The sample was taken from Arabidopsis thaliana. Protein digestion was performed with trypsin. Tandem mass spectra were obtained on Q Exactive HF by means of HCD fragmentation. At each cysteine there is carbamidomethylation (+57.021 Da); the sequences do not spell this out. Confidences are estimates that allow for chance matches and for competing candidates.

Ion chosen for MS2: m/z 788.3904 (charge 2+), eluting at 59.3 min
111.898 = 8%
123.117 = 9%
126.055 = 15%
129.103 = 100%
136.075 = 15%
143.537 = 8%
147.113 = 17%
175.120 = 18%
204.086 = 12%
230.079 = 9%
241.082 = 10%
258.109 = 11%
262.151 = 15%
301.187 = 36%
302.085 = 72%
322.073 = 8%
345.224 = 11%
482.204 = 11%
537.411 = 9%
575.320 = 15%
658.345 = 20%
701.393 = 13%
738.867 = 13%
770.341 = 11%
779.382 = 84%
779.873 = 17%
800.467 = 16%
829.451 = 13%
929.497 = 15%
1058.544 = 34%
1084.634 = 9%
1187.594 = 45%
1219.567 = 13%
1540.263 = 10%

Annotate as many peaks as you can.
y(1) 175.120, y(3) 345.224, y(11) 2+ 658.345, y(6) 701.393, precursor-H2O 2+ 779.382, precursor-NH3 2+ 779.873, y(7) 800.467, y(8) 929.497, y(9) 1058.544, y(10) 1187.594

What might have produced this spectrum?
EMKEEEVENLGLR - 0.99

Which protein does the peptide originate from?
Uncharacterized protein (At3g53630, A0A1I9LRC2), residues 156 to 168 (shared; other genes: 2).

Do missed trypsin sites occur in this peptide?
Yes; the enzyme missed 1, after K3.

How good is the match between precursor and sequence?
m/z (calc) = 788.3878; error = +3.3 ppm.

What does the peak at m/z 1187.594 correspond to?
m/z 1187.594 is assigned as y(10), that is, the last 10 residues (EEEVENLGLR), charge 1+.